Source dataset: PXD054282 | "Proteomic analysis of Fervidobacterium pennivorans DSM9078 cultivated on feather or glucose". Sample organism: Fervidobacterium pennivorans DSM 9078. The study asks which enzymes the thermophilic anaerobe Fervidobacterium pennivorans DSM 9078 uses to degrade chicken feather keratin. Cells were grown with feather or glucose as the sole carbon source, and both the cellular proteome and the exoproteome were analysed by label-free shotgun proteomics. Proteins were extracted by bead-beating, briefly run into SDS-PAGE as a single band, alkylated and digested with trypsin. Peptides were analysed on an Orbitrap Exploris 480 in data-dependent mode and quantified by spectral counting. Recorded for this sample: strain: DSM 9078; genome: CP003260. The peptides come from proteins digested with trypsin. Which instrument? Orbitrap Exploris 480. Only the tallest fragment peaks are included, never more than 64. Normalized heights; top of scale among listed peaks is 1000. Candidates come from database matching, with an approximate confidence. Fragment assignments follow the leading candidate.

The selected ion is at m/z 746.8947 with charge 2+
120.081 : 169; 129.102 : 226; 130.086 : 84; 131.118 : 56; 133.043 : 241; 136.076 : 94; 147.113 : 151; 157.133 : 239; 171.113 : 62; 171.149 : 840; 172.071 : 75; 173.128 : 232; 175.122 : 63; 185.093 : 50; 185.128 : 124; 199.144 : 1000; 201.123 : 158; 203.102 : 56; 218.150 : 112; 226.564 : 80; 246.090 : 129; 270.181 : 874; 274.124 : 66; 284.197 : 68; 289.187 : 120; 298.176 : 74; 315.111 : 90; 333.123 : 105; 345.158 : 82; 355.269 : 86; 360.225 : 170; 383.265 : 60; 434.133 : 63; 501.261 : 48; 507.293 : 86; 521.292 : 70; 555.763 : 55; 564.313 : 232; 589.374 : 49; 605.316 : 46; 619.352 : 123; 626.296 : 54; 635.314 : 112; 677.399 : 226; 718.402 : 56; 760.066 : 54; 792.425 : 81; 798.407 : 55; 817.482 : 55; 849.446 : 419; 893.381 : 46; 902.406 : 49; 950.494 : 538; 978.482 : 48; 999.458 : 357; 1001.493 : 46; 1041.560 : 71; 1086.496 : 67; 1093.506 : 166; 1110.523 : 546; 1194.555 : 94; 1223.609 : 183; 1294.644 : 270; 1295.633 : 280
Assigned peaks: 120.08 (F immonium), 129.10 (y1-H2O), 130.09 (y1-NH3), 133.04 (C(cam) immonium), 147.11 (y1), 157.13 (int AL-CO), 171.11 (int VA), 171.15 (a2), 185.13 (int AL), 199.14 (b2), 201.12 (y2-NH3), 218.15 (y2), 270.18 (b3), 274.12 (int LC[Carbamidomethyl]), 284.20 (int VAL), 289.19 (y3), 345.16 (int ALC[Carbamidomethyl]), 355.27 (a4), 360.23 (y4), 383.27 (b4), 434.13 (int C[Carbamidomethyl]TGD), 507.29 (y5), 555.76 (y11 2+), 564.31 (y6), 677.40 (y7), 792.43 (y8), 849.45 (y9), 950.49 (y10), 1093.51 (y11-NH3), 1110.52 (y11), 1223.61 (y12), 1294.64 (y13)
Likeliest peptide: VVALC[Carbamidomethyl]TGDLGFAAAK - very high, 99%
Mods: carbamidomethylation on C5
Calculated monoisotopic mass: 1491.7756 Da
Precursor error: -0.5 ppm
Explained intensity: 73%
Bonds covered: 13 of 14
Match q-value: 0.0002
Taxon: Fervidobacterium pennivorans